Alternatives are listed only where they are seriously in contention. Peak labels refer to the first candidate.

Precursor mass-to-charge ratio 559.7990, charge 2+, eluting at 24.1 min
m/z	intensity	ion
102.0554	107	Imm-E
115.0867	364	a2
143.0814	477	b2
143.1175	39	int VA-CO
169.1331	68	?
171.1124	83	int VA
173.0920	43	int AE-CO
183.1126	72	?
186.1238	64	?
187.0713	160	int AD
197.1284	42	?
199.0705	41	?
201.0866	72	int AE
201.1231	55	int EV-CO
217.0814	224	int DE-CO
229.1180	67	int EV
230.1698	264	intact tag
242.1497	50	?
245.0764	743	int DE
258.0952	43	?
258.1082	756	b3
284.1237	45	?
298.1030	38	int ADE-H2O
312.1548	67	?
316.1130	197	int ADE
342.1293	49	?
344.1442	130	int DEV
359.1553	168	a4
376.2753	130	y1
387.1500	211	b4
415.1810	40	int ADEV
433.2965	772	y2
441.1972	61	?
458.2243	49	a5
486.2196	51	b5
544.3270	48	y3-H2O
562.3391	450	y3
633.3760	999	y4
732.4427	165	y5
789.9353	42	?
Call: AADEVAEGK(+229.16)
P(correct): 0.99
Mods: a TMT 6/10/11-plex tag on K9; Formula: C44[13C]4H80N11[15N]O18; Theoretical neutral mass: 1117.5818 Da; Error: +1.5 ppm; Matched intensity: 91%; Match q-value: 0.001; From protein: Fumarate hydratase, mitochondrial (FH, G1TUE0); Protein's organism: Oryctolagus cuniculus; Stretches of unproven order: none

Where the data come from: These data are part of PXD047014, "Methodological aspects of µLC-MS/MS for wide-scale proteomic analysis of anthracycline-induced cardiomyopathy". The sample was taken from Oryctolagus cuniculus. Experimental condition: strain: New Zealand White; material: left ventricular myocardium; tmt channels: daunorubicin-treated and saline control, 3 animals each. The proteins underwent trypsin digestion. Peptides were fragmented with HCD and the spectra were recorded on Q Exactive.